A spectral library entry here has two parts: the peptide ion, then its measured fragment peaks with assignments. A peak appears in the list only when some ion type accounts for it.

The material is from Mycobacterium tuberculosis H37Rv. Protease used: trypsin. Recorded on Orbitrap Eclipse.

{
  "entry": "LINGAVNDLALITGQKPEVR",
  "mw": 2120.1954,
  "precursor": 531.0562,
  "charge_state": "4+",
  "peak_mz": [143.12, 157.13, 171.11, 175.12, 185.13, 199.18, 227.18, 230.08, 243.11, 274.19, 342.18, 356.19, 398.24, 407.23, 457.76, 469.28, 500.28, 505.79, 514.30, 568.34, 570.84, 606.36, 628.38, 720.42, 756.44, 777.43, 797.42, 813.46, 826.97, 897.49, 914.51, 1027.59],
  "relInt": [6, 18, 7, 21, 10, 42, 15, 10, 18, 35, 9, 12, 6, 15, 100, 17, 50, 8, 72, 9, 49, 87, 23, 10, 9, 12, 48, 31, 9, 16, 65, 20],
  "ann": ["internal AV-CO", "internal LA-CO", "internal AV", "y1", "internal LA", "a2", "b2", "internal ND", "internal NGA", "y2", "internal NGAV", "internal INGA", "b4", "y7 2+", "y8 2+", "b5", "y4", "y9-NH3 2+", "y9 2+", "b6", "y10 2+", "y11 2+", "y5", "y13 2+", "y6", "y14 2+", "b8", "y7", "y15 2+", "y8-NH3", "y8", "y9"]
}
Est. probability: 99%